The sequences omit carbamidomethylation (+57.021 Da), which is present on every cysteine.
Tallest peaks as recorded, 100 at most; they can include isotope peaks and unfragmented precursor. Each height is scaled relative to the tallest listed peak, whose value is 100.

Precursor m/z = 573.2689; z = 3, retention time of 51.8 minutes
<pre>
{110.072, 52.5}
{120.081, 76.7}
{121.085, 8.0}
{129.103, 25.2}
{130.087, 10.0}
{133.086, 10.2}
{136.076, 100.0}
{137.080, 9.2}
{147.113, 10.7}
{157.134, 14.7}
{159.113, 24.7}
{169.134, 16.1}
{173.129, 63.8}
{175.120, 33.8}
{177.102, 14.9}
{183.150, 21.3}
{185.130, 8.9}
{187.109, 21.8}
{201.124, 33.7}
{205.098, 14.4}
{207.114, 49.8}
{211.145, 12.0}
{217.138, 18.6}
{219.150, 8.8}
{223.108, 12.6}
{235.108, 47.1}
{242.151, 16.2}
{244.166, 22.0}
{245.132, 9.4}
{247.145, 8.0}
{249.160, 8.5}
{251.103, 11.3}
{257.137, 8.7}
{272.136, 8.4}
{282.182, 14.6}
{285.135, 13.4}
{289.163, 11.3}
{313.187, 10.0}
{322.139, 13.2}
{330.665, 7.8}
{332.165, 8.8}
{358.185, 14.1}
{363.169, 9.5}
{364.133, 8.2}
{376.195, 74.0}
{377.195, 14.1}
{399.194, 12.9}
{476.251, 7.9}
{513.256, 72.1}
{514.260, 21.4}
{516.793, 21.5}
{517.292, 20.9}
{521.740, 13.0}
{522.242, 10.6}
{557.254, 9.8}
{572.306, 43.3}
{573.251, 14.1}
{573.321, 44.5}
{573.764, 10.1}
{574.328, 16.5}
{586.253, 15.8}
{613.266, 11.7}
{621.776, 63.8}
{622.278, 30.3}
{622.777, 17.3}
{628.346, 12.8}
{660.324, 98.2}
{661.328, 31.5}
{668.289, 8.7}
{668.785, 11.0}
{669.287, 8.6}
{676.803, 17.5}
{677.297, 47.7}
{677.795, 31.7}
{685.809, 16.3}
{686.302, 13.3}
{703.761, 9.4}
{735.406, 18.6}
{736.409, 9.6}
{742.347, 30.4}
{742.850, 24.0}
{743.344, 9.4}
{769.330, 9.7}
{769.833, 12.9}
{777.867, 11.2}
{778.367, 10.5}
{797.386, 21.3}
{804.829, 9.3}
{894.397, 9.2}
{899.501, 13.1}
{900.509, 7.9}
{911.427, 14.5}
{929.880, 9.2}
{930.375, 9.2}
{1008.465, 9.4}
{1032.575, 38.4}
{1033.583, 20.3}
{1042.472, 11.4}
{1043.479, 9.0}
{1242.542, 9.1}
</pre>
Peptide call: YALQAEMNHFHSNR
Conf.: 99%
Next best: -
Chemical formula: C74H108N24O22S; Protein: Sorting nexin-9 (SNX9, Q9Y5X1); Taxon: Homo sapiens; Residues the ladder does not order: none
Annotated peaks:
y1 +R: 175.120
y2 +N: 289.163
y3 +S: 376.195
y4 +H: 513.256
y5 +F: 660.324
y5^2: 330.665
y6 +H: 797.386
y6^2: 399.194
y7 +N: 911.427
y8 +M: 1042.472
y8^2: 521.740
y9^2 +E: 586.253
y10 +A: 1242.542
y10^2: 621.776
y11^2 +Q: 685.809
y12^2 +L: 742.347
y13^2 +A: 777.867
b2 +YA: 235.108
b4 +LQ: 476.251
y2-NH3: 272.136
y3-H2O: 358.185
y7-NH3: 894.397
y10-NH3^2: 613.266
y11-H2O^2: 676.803
y11-NH3^2: 677.297
a2: 207.114
AL-CO internal: 157.134
AL internal: 185.130
LQ internal: 242.151
HF internal: 285.135
ALQ internal: 313.187
imm. H: 110.072
imm. F: 120.081
imm. Y: 136.076
imm. F M+1: 121.085
imm. Y M+1: 137.080
y3 M+1: 377.195
y4 M+1: 514.260
y8^2 M+1: 522.242
y10^2 M+1: 622.278
y10^2 M+2: 622.777
y5 M+1: 661.328
y11-NH3^2 M+1: 677.795
y12^2 M+1: 742.850
y13^2 M+1: 778.367
y8 M+1: 1043.479

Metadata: The sample analysed here came from Homo sapiens. How were the ions fragmented? By HCD.